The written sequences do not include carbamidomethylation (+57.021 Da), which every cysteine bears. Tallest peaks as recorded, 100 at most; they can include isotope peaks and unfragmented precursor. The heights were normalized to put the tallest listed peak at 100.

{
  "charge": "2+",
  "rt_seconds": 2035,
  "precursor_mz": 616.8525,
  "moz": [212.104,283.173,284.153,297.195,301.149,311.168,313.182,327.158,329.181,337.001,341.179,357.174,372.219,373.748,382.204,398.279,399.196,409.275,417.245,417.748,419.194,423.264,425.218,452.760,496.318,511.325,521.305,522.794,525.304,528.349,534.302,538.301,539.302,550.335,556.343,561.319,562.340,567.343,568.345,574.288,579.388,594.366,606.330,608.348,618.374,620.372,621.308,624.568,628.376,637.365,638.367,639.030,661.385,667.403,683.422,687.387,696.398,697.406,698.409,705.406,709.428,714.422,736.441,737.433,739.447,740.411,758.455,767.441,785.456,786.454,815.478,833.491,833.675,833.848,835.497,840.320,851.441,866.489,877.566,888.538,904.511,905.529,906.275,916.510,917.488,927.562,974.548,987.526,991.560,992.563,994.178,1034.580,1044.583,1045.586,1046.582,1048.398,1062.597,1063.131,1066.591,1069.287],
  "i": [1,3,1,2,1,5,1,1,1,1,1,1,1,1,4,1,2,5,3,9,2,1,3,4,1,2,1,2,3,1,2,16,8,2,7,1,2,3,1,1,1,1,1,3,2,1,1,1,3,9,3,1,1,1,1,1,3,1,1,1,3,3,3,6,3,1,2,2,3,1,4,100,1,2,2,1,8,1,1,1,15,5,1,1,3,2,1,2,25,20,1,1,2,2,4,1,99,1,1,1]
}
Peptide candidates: {"AVASAPVVLFMK": "confident"}
Formula: C58H97N13O14S; Calculated mass: 1231.6999 Da; Explained intensity: 70%; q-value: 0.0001; Order not fixed by the main ion series: A1-V2, F10-K12
Peak identities: 311.168 b4-H2O | 329.181 b4 | 382.204 b5-H2O | 417.245 y7(2+) | 425.218 y3 | 452.760 y8(2+) | 522.794 y10-H2O(2+) | 538.301 y4 | 539.302 y4+i | 556.343 internal PVVLF | 608.348 precursor-NH3(2+) | 637.365 y5 | 638.367 y5+i | 687.387 internal PVVLFM | 736.441 y6 | 833.491 y7 | 904.511 y8 | 974.548 y9-NH3 | 991.560 y9 | 992.563 y9+i | 1044.583 y10-H2O | 1045.586 y10-H2O+i | 1062.597 y10

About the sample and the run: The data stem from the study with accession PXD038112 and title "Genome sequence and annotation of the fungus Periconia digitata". The sample comes from Periconia digitata. Proteomic data were generated to support genome annotation of the fungus Periconia digitata, grown in several liquid media. Mycelium proteins were extracted sequentially with different buffers and analysed by LC-MS/MS. Experimental condition: strain: Y3 (CNCM I-4278); material: mycelium. Digestion: trypsin. MS instrument: timsTOF Pro.